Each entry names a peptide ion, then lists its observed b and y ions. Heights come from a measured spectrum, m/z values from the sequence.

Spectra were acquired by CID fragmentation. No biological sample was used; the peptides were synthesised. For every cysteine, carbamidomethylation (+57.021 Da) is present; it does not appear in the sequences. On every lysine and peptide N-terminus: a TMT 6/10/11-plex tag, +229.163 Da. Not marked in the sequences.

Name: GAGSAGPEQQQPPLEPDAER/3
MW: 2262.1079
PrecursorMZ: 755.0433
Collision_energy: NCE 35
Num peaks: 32
287.192 10 b1
358.229 60 b2
375.199 70 y3
415.250 20 b3
463.733 30 y8^2
490.226 20 y4
502.282 70 b4
512.259 999 y9^2
573.319 110 b5
576.288 140 y10^2
587.278 450 y5
630.341 110 b6
640.318 60 y11^2
704.347 120 y12^2
716.321 390 y6
727.394 130 b7
768.868 40 y13^2
817.394 30 y14^2
829.405 50 y7
845.905 80 y15^2
856.436 100 b8
881.424 20 y16^2
924.940 80 y17^2
926.458 50 y8
953.451 110 y18^2
984.495 90 b9
988.969 30 y19^2
1023.511 699 y9
1112.553 80 b10
1151.569 90 y10
1240.612 440 b11
1279.628 40 y11

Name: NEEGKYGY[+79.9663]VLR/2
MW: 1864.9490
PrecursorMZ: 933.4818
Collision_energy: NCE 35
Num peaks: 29
288.203 20 y2
344.213 180 b1
387.271 100 y3
473.256 999 b2
508.792 50 b5^2
590.324 20 b6^2
602.298 939 b3
604.326 10 y7^2
618.835 50 b7^2
630.301 330 y4
632.836 100 y8^2
659.320 60 b4
687.323 470 y5
697.358 30 y9^2
740.350 230 b8^2
761.879 180 y10^2
789.884 170 b9^2
846.426 789 b10^2
850.386 440 y6
1016.578 420 b5
1179.641 410 b6
1207.644 160 y7
1236.662 320 b7
1264.665 979 y8
1393.708 779 y9
1479.692 120 b8
1522.750 90 y10
1578.760 70 b9
1691.845 549 b10

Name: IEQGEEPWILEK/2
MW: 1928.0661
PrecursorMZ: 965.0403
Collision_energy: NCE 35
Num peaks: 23
343.254 120 b1
376.276 270 y1
472.297 260 b2
505.318 210 y2
572.334 40 y7^2
600.355 190 b3
618.402 430 y3
657.377 90 b4
731.486 170 y4
786.419 410 b5
915.462 999 b6
917.566 70 y5
1012.515 40 b7
1014.619 999 y6
1143.661 240 y7
1198.594 210 b8
1272.704 70 y8
1311.678 340 b9
1329.725 270 y9
1424.762 190 b10
1457.784 150 y10
1553.805 270 b11
1586.826 240 y11

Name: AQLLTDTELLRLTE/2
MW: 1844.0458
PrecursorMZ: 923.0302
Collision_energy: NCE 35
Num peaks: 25
301.207 223 b1
429.266 584 b2
487.779 11 y8^2
518.293 85 y4
542.350 723 b3
545.293 11 y9^2
631.377 96 y5
655.434 542 b4
742.438 11 b11^2
744.461 351 y6
756.482 191 b5
798.980 21 b12^2
849.504 11 b13^2
871.509 946 b6
873.504 414 y7
972.556 53 b7
974.552 999 y8
1089.579 138 y9
1101.599 266 b8
1190.626 330 y10
1214.683 181 b9
1303.710 213 y11
1327.767 117 b10
1416.794 74 y12
1544.853 53 y13